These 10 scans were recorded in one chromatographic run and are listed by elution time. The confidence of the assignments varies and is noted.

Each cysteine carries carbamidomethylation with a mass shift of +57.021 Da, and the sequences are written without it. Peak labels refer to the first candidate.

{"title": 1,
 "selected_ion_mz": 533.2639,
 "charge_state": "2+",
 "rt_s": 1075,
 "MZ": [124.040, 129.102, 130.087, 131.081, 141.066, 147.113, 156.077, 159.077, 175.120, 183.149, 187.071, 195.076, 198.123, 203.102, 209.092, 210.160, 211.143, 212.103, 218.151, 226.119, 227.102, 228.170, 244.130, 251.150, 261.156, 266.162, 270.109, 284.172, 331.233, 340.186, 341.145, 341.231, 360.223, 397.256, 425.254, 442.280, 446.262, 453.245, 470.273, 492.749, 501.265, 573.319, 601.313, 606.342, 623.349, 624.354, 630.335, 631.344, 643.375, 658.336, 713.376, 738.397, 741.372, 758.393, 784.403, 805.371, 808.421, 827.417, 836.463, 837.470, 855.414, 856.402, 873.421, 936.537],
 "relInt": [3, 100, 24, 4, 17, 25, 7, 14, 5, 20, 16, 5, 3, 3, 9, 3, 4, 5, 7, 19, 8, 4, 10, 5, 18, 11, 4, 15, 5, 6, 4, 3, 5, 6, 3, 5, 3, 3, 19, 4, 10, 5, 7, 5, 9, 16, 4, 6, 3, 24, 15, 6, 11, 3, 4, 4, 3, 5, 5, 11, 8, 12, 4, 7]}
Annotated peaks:
- 147.11: y1 +K
- 261.16: y2 +N
- 341.23: b3 +RLA
- 470.27: b4 +E
- 601.31: b5 +M
- 658.34: b6 +G
- 805.37: b7 +M(+15.99)
- 129.10: y1-H2O
- 130.09: y1-NH3
- 244.13: y2-NH3
- 453.25: b4-NH3
- 741.37: b7-CH4SO
- 855.41: b8-CH4SO
- 442.28: a4
- 573.32: a5
- 501.27: precursor-CH4SO++
Call: RLAEMGM(+15.99)NK
ID confidence: 85%
Molecular formula: C42H76N14O14S2; Share of listed intensity explained: 44%; Cleavages seen: 6 of 8

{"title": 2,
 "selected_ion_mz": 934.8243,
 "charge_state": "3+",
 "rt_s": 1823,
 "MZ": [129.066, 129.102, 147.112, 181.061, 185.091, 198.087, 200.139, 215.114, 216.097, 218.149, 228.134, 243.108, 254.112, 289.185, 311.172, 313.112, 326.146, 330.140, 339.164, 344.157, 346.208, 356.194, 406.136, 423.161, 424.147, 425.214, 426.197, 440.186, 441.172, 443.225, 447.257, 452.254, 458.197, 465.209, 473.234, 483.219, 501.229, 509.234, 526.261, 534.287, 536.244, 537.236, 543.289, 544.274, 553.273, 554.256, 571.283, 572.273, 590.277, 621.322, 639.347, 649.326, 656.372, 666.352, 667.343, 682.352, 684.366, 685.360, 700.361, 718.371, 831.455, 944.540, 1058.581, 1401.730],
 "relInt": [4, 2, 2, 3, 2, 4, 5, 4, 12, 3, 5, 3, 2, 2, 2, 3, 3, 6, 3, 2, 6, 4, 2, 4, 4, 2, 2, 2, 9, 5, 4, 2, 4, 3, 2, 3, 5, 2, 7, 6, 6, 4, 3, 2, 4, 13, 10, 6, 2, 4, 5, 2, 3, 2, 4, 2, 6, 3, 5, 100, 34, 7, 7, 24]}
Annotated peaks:
- 1401.73: b15
Call: ASASLVLAGCIAEGTTIVDRIYHIDR at M+1
ID confidence: 40%

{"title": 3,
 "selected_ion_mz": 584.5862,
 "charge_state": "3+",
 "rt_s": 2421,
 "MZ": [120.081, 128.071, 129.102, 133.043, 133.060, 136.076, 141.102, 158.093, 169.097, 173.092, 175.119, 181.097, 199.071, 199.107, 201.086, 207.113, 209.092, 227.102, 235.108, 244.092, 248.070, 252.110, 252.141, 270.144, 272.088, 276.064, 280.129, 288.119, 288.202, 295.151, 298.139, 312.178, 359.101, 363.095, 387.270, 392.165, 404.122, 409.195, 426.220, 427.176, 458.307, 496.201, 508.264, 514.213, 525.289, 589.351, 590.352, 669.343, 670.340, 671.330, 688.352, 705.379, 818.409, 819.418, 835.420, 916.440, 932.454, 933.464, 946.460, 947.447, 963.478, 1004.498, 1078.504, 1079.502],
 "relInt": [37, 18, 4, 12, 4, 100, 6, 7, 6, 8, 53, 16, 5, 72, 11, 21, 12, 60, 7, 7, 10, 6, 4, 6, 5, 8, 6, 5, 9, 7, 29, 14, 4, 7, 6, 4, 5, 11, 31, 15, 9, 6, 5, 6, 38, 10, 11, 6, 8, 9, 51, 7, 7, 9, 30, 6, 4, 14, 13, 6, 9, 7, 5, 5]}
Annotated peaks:
- 175.12: y1 +R
- 312.18: y2 +H
- 426.22: y3 +N
- 525.29: y4 +V
- 688.35: y5 +Y
- 835.42: y6 +F
- 963.48: y7 +Q
- 1078.50: y8 +D
- 227.10: b2 +(+26.02)-EA
- 298.14: b3 +A
- 514.21: b5 +ES
- 158.09: y1-NH3
- 295.15: y2-NH3
- 409.20: y3-NH3
- 508.26: y4-NH3
- 671.33: y5-NH3
- 946.46: y7-NH3
- 209.09: b2-H2O
- 280.13: b3-H2O
- 496.20: b5-H2O
- 128.07: a1
- 199.11: a2
- 270.14: a3
- 173.09: internal AE-CO
- 201.09: internal AE
- 244.09: internal DQ
- 248.07: internal SC
- 252.11: internal NH
- 276.06: internal CD
- 288.12: internal AES
- 363.10: internal SCD
- 404.12: internal CDQ
- 120.08: Imm-F
- 133.04: Imm-C(cam)
- 136.08: Imm-Y
- 1079.50: y8 13C
Call: (+26.02)-EAAESCDQFYVNHR
ID confidence: 85%
Share of listed intensity explained: 76%; Cleavages seen: 11 of 13; From protein: Small ribosomal subunit protein uS2 (rpsB, B4F2D3)

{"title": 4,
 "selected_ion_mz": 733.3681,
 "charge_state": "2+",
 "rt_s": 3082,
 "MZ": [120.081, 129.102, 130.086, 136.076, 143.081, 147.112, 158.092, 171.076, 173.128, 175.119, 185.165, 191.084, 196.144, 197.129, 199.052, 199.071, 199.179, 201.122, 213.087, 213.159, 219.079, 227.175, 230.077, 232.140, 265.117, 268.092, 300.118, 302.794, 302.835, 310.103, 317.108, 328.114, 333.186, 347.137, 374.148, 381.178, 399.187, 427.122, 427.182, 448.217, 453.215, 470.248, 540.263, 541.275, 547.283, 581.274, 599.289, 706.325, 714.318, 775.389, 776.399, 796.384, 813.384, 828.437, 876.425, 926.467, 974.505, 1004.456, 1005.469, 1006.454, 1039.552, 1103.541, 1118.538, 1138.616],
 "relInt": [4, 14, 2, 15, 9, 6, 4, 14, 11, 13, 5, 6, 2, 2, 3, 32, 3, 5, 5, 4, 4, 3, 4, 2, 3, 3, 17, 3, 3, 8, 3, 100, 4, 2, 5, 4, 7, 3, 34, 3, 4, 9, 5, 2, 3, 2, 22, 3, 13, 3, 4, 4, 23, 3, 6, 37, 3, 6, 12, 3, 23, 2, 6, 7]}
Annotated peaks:
- 175.12: y1 +R
- 232.14: y2 +G
- 333.19: y3 +T
- 470.25: y4 +H
- 599.29: y5 +E
- 714.32: y6 +D
- 813.38: y7 +V
- 926.47: y8 +I
- 1039.55: y9 +I
- 1138.62: y10 +V
- 199.07: b2 +(+26.02)-DG
- 328.11: b3 +E
- 427.18: b4 +V
- 540.26: b5 +I
- 158.09: y1-NH3
- 453.22: y4-NH3
- 581.27: y5-H2O
- 310.10: b3-H2O
- 171.08: a2
- 300.12: a3
- 399.19: a4
- 185.17: internal VI-CO
- 199.18: internal II-CO
- 213.16: internal VI
- 227.18: internal II
Call: (+26.02)-DGEVIIVDEHTGR
ID confidence: 90%
Share of listed intensity explained: 68%; Cleavages seen: 11 of 12; From protein: Protein translocase subunit SecA (secA, B4F102)

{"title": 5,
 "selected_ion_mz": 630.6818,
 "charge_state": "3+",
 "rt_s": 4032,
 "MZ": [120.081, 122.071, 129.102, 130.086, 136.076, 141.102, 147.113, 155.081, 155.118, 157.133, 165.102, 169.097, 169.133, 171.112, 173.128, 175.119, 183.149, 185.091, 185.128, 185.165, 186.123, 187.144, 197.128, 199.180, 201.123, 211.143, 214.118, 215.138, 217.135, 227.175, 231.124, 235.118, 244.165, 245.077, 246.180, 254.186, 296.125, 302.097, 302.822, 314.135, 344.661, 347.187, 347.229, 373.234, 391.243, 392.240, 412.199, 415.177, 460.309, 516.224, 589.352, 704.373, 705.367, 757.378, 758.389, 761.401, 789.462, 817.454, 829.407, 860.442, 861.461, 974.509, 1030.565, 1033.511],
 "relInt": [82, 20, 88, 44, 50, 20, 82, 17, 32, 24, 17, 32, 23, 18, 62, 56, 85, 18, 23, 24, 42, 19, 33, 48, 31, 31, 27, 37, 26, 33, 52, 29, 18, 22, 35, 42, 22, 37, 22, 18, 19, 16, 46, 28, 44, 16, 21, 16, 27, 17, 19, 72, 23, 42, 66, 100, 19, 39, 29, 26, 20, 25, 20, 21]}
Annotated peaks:
- 147.11: y1 +K
- 246.18: y2 +V
- 347.23: y3 +T
- 460.31: y4 +I
- 589.35: y5 +E
- 761.40: y7 +GD
- 974.51: y9 +NV
- 254.19: b2 +(+26.02)-VK
- 391.24: b3 +H
- 704.37: b6 +PSE
- 817.45: b7 +I
- 1030.57: b9 +VN
- 129.10: y1-H2O
- 130.09: y1-NH3
- 373.23: b3-H2O
- 789.46: a7
- 296.13: internal PSE-H2O
- 302.10: internal GDE
- 314.14: internal PSE
Call: (+26.02)-VKHPSEIVNVGDEITVK
ID confidence: 75%

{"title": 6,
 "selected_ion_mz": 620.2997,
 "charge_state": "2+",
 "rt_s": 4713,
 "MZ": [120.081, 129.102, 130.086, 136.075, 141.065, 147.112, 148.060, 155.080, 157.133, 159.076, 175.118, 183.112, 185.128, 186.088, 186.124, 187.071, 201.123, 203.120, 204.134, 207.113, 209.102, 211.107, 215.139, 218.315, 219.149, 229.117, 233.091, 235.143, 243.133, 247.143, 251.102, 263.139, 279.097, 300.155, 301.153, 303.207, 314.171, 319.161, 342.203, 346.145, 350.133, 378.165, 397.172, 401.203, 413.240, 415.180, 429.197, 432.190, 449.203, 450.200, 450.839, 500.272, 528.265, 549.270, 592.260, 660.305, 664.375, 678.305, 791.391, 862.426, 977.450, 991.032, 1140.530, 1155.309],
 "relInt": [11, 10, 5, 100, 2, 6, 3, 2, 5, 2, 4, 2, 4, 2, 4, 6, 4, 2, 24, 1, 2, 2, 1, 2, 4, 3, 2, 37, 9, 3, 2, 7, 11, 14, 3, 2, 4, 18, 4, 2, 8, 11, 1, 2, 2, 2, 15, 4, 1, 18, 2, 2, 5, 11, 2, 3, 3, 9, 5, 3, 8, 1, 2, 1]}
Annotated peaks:
- 147.11: y1 +K
- 204.13: y2 +G
- 319.16: y3 +N(+0.98)
- 450.20: y4 +M
- 549.27: y5 +V
- 678.31: y6 +E
- 791.39: y7 +L
- 862.43: y8 +A
- 977.45: y9 +D
- 1140.53: y10 +Y
- 263.14: b2 +VY
- 378.17: b3 +D
- 449.20: b4 +A
- 129.10: y1-H2O
- 130.09: y1-NH3
- 186.12: y2-H2O
- 301.15: y3-H2O
- 432.19: y4-H2O
- 660.31: y6-H2O
- 235.14: a2
- 157.13: internal AL-CO
- 159.08: internal DA-CO
- 185.13: internal AL
- 187.07: internal DA
- 201.12: internal EV-CO
- 211.11: internal EV-H2O
- 215.14: internal LE-CO
- 229.12: internal EV
- 243.13: internal LE
- 251.10: internal YD-CO
- 279.10: internal YD
- 300.16: internal DAL
- 314.17: internal ALE
- 342.20: internal LEV
- 346.15: internal VMN(+0.98)
- 350.13: internal YDA
- 413.24: internal ALEV
- 429.20: internal DALE
- 136.08: Imm-Y
Call: VYDALEVMN(+0.98)GK
ID confidence: 99%
Molecular formula: C54H86N12O19S; Share of listed intensity explained: 86%; Cleavages seen: 10 of 10; From protein: ATP synthase subunit beta (atpD, B4F0E7)

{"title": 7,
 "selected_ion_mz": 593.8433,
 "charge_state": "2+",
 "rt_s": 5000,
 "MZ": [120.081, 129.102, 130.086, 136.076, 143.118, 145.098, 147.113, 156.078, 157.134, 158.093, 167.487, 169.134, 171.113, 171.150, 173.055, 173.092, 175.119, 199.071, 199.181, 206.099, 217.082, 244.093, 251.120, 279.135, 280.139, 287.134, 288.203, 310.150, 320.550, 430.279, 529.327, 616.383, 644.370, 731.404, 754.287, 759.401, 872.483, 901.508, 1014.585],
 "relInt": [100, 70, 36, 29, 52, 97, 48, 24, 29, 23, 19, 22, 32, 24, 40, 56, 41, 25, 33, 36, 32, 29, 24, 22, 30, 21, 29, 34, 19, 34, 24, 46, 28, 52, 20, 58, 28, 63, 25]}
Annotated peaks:
- 175.12: y1 +R
- 430.28: y4 +VVG
- 616.38: y6 +SV
- 731.40: y7 +D
- 901.51: y9 +GI
- 1014.59: y10 +L
- 173.09: b2 +TA
- 158.09: y1-NH3
- 145.10: a2
Call: TALGIDSVVVGR
ID confidence: 99%
Molecular formula: C51H91N15O17; Share of listed intensity explained: 30%; Cleavages seen: 6 of 11; From protein: Tol-Pal system protein TolB (tolB, B4ESS4)

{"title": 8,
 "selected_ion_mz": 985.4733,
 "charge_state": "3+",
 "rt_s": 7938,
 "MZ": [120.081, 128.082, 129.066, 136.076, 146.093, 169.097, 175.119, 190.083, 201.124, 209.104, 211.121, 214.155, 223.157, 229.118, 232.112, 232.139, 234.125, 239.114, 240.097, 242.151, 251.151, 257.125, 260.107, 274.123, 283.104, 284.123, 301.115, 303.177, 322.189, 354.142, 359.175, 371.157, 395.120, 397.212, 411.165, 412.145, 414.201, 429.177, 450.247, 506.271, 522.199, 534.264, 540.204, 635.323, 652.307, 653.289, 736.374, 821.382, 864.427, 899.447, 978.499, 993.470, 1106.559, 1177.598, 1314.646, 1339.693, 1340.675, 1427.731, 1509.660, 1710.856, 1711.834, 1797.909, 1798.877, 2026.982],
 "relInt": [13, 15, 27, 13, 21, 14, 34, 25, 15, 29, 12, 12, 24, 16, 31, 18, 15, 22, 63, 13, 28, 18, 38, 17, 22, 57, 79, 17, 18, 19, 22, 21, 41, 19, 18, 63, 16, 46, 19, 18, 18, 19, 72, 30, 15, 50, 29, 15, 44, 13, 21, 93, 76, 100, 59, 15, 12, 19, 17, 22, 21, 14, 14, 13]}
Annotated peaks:
- 175.12: y1 +R
- 232.14: y2 +G
- 303.18: y3 +A
- 450.25: y4 +F
- 635.32: y6 +GQ
- 736.37: y7 +T
- 864.43: y8 +Q
- 993.47: y9 +E
- 1106.56: y10 +I
- 1177.60: y11 +A
- 1314.65: y12 +H
- 1427.73: y13 +I
- 1710.86: y16 +PAD
- 1797.91: y17 +S
- 899.45: y17++
- 257.13: b2 +QQ
- 429.18: b4 +N(+0.98)G
- 239.11: b2-H2O
- 240.10: b2-NH3
- 354.14: b3-H2O
- 411.17: b4-H2O
- 412.15: b4-NH3
- 540.20: b5-NH3
- 652.31: b6-H2O
- 653.29: b6-NH3
- 1509.66: b14-H2O
- 129.07: internal AG
- 169.10: internal PA
- 201.12: internal VE-CO
- 209.10: internal HA
- 214.16: internal QI-CO
- 223.16: internal IH-CO
- 229.12: internal VE
- 232.11: internal CV-CO
- 242.15: internal QI
- 251.15: internal IH
- 260.11: internal CV
- 274.12: internal IC
- 284.12: internal PAD
- 301.12: internal QN(+0.98)G
- 322.19: internal IHA
- 359.18: internal CVV
- 371.16: internal SPAD
- 414.20: internal N(+0.98)GQI
- 534.26: internal PADIH
- 120.08: Imm-F
Call: QQN(+0.98)GQICVVESPADIHAIEQTGQFAGR
ID confidence: 90%
Molecular formula: C124H196N38O44S; Share of listed intensity explained: 82%; Cleavages seen: 16 of 26; From protein: Recombination protein RecR (recR, B4EU79)

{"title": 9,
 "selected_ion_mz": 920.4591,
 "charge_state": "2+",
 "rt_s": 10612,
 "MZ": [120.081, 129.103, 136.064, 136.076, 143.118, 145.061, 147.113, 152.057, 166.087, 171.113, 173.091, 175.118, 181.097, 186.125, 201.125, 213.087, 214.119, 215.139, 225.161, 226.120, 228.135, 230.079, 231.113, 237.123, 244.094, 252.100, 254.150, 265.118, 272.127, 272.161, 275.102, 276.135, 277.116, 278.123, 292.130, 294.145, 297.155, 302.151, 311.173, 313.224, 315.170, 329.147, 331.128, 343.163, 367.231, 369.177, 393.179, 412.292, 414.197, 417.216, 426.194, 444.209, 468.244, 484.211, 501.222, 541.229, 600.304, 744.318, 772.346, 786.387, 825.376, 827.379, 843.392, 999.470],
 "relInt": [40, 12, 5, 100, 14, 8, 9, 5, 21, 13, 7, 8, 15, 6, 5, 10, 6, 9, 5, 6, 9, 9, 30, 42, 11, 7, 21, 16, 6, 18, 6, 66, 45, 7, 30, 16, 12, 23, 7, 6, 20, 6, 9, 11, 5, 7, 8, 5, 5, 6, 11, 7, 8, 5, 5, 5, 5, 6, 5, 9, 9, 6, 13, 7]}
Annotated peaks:
- 166.09: y1 +F
- 294.15: y2 +Q
- 244.09: b3 +AN(+0.98)G
- 343.16: b4 +V
- 414.20: b5 +A
- 744.32: b8 +TDN
- 843.39: b9 +V
- 999.47: b11 +VG
- 276.14: y2-H2O
- 277.12: y2-NH3
- 541.23: y4-NH3
- 825.38: b9-H2O
- 315.17: a4
- 228.14: internal GVA
- 254.15: internal VAT-H2O
- 272.13: internal N(+0.98)GV
- 272.16: internal VAT
- 329.15: internal DNV
- 331.13: internal TDN
- 393.18: internal TYQ
- 120.08: Imm-F
- 136.08: Imm-Y
Call: AN(+0.98)GVATDNVVGLGLTYQF
ID confidence: 85%
Molecular formula: C82H126N20O28; Share of listed intensity explained: 52%; Cleavages seen: 8 of 17

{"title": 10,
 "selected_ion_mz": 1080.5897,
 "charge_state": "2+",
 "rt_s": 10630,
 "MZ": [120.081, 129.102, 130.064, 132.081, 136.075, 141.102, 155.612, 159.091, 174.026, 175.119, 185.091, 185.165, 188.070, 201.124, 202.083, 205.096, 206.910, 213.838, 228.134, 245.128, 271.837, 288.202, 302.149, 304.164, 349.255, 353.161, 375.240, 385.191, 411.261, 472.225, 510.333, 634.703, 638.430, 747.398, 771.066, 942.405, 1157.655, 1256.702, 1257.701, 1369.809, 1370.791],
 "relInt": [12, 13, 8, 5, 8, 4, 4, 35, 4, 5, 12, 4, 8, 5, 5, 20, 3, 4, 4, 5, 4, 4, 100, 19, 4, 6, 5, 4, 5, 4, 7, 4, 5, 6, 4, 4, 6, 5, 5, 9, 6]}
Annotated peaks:
- 302.15: y2 +PW
- 205.10: b2 +FG
- 304.16: b3 +V
- 747.40: b7
- 1157.66: b11
- 1256.70: b12 +V
- 1369.81: b13 +I
- 385.19: y3-H2O
- 201.12: internal VT
- 411.26: internal PISL
- 120.08: Imm-F
- 159.09: Imm-W
- 1257.70: b12 13C
Call: FGVVTDKPISLVIWTTTPW
ID confidence: 90%
Molecular formula: C105H158N22O27; Share of listed intensity explained: 60%; Cleavages seen: 7 of 18; From protein: Isoleucine--tRNA ligase (ileS, B4F2T5)

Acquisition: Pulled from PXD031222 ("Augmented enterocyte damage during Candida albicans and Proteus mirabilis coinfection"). The study covers Candida albicans and Proteus mirabilis HI4320. Sample conditions: strain: HI4320; medium: KBM cell culture medium; treatment: none (unconditioned medium); time: 5 h. The proteins had been digested by trypsin. Which instrument? Q Exactive HF.